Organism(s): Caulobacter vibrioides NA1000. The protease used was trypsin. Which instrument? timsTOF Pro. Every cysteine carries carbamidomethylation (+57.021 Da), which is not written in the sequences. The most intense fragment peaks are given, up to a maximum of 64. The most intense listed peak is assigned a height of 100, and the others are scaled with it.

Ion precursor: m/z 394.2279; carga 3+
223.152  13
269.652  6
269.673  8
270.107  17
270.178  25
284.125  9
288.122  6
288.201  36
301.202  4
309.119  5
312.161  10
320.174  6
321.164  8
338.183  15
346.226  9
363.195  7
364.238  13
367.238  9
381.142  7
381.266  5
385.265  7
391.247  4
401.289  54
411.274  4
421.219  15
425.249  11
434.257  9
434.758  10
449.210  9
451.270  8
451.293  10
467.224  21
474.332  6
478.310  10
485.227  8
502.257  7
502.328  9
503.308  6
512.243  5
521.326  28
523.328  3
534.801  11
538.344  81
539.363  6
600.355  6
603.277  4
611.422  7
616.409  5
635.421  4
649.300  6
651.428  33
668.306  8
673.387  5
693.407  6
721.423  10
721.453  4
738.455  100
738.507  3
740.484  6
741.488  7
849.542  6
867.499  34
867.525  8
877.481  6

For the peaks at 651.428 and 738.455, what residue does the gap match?
The gap amounts to 87.027; the matching residue is serine (S) at residue mass 87.032.

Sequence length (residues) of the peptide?
10 residues long.

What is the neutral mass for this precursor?
The value is 1179.662 Da, the product of (m/z − 1.00728) and 3.

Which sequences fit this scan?
1. LEAESIHILR: 99%

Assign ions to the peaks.
ion	m/z
y(6)+	738.455
y(4)+	538.344
y(3)+	401.289
y(2)+	288.201
y(7)+	867.499
y(5)+	651.428
y(4)-NH3+	521.326
int. ESIH	467.224
int. SIH	338.183
y(7)-H2O++	425.249
y(6)-NH3+	721.423
y(7)++	434.257
y(4)++	269.673
b(5)-H2O+	512.243